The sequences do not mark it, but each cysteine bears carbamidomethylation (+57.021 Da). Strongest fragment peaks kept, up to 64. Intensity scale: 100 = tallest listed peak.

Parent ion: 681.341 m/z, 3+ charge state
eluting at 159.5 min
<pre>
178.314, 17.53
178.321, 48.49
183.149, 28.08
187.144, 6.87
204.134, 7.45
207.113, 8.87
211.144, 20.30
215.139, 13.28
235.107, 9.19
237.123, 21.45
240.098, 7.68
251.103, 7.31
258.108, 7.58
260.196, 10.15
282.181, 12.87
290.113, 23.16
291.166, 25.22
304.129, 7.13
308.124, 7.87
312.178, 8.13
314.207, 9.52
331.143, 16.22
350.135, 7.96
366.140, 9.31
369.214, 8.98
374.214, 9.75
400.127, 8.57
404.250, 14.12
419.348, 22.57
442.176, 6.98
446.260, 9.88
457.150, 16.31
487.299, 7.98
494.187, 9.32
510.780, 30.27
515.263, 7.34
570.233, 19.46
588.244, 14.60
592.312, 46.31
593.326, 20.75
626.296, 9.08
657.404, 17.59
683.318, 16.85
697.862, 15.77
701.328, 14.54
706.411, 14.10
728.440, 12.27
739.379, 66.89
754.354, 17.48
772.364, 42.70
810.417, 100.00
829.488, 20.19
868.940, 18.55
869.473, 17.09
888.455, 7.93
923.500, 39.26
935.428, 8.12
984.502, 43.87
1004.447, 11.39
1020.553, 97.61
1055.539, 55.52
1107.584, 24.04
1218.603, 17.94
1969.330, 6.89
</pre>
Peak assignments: 204.134 = y2, 291.166 = y3, 404.250 = y4, 592.312 = y6, 739.379 = y7, 810.417 = y8, 923.500 = y9, 1020.553 = y10, 510.780 = y10++, 1107.584 = y11, 258.108 = b2, 588.244 = b5, 701.328 = b6, 772.364 = b7, 935.428 = b8, 240.098 = b2-H2O, 400.127 = b3-H2O, 457.150 = b4-H2O, 570.233 = b5-H2O, 683.318 = b6-H2O, 754.354 = b7-H2O, 1004.447 = b9-H2O, 183.149 = int(PL-CO), 207.113 = int(AY-CO), 211.144 = int(PL), 235.107 = int(AY), 251.103 = int(YS), 282.181 = int(PLA), 331.143 = int(CGL), 369.214 = int(SPLA)
Assignment: EQCGLLAYSPLAFGMLSGK, probability 99%
Share of listed intensity explained: 58% | Backbone bonds with an ion: 13 of 18 | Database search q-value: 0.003

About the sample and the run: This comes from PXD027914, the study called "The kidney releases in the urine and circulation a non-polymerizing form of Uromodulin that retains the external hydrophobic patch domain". Sample conditions: organism: Homo sapiens; method: Orbitrap Fusion Lumos, trypsin digest, EThcD. Digestion: trypsin. Fragmentation used: HCD.